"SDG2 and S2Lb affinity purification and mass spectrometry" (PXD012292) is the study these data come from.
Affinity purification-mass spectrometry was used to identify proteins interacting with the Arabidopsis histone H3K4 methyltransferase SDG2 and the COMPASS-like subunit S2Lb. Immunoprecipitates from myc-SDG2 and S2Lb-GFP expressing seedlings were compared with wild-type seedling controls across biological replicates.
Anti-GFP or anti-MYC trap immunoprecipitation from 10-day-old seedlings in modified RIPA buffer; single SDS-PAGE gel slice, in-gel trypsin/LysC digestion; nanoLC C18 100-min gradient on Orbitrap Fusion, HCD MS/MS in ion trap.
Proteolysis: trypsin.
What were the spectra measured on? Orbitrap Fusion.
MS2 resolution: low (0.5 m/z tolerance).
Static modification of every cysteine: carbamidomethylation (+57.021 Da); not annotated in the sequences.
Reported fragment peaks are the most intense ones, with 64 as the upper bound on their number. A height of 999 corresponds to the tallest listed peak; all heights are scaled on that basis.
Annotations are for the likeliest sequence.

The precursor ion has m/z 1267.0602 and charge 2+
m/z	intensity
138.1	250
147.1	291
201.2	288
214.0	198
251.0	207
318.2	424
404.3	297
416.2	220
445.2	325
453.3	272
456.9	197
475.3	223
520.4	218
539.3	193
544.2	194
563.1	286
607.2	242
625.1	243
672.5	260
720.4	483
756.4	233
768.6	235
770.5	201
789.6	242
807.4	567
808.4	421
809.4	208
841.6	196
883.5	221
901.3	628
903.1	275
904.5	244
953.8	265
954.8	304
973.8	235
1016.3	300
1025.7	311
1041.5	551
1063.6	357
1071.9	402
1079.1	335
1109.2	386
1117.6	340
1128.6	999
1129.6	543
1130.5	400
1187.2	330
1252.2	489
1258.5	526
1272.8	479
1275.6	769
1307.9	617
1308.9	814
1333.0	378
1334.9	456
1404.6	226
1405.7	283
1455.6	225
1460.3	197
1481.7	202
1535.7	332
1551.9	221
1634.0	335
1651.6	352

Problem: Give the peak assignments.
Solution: 147.1 = y1, 318.2 = b3, 404.3 = y4, 453.3 = a4, 475.3 = y5, 607.2 = b6-H2O, 720.4 = y8, 768.6 = y15++, 807.4 = y9, 883.5 = b8, 1041.5 = y11, 1128.6 = y12, 1258.5 = b11, 1275.6 = y13, 1404.6 = y14, 1405.7 = b12, 1535.7 = y15

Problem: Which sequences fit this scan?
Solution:
1. LGFYSGEEDMEFSSFSSGTASAVK - very high

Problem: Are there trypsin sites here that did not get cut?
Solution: Missed cleavages: none.

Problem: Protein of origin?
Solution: Protein disulfide isomerase pTAC5, chloroplastic (PTAC5, A1A6M1), residues 197 to 220 (not unique: other genes encoding it, 4).